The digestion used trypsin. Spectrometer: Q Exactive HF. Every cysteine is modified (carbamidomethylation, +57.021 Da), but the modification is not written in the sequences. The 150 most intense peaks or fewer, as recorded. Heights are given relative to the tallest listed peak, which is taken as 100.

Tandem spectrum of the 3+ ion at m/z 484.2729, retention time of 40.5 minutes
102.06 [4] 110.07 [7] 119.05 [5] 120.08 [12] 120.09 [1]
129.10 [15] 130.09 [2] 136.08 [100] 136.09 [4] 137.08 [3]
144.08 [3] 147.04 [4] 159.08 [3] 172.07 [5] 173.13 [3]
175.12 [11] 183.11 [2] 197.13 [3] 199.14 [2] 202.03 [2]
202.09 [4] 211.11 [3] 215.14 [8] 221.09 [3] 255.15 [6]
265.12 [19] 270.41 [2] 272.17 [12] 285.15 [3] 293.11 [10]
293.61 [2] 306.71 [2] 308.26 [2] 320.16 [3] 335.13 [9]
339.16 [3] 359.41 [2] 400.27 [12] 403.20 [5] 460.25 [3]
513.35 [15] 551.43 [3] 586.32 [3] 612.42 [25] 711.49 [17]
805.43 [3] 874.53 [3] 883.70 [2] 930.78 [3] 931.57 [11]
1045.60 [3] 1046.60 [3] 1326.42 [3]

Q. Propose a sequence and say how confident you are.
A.
1. YEINGYVVIKPR (very strong)

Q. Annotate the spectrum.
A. imm. E at 102.06, imm. Y at 136.08, imm. Y isotope at 137.08, int NG-CO at 144.08, int NG at 172.07, y1 at 175.12, int VV at 199.14, int GY at 221.09, y2-NH3 at 255.15, a2 at 265.12, y2 at 272.17, int ING at 285.15, b2 at 293.11, y5^2 at 306.71, int GYV at 320.16, int NGY at 335.13, y3 at 400.27, y4 at 513.35, y5 at 612.42, y6 at 711.49, y8 at 931.57, y9 at 1045.60, y9 isotope at 1046.60

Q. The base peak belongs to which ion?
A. m/z 136.08 is labelled imm. Y, which refers to the immonium ion of tyrosine.

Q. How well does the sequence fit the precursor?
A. Using the theoretical m/z of 484.2733, one obtains an error of -0.8 ppm.